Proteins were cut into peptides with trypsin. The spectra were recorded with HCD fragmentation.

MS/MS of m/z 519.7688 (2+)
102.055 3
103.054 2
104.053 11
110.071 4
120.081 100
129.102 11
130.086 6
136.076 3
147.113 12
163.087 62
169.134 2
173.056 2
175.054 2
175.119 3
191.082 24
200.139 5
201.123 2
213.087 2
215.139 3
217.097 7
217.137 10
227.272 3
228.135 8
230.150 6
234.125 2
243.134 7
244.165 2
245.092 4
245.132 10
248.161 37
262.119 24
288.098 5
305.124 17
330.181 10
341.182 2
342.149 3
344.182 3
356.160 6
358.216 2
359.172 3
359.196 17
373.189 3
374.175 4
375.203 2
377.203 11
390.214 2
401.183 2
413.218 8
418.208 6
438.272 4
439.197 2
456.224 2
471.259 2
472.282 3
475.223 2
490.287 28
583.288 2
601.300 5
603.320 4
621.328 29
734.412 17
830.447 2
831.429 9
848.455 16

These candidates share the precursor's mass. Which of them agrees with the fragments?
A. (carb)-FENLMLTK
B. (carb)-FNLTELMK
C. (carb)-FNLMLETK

Option C.

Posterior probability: 85%
Assigned peaks:
102.055: E immonium
104.053: M immonium
120.081: F immonium
129.102: y1-H2O
130.086: y1-NH3
147.113: y1
163.087: a1
191.082: b1
200.139: internal NL-CO
215.139: internal LE-CO
217.137: internal LM-CO
228.135: internal NL
230.150: y2-H2O
243.134: internal LE
245.132: internal LM
248.161: y2
288.098: b2-NH3
305.124: b2
344.182: internal LET
358.216: internal LML
359.172: internal NLM
359.196: y3-H2O
374.175: internal MLE
377.203: y3
390.214: a3
401.183: b3-NH3
418.208: b3
475.223: internal MLET
490.287: y4
603.320: y5-H2O
621.328: y5
734.412: y6
830.447: y7-H2O
831.429: y7-NH3
848.455: y7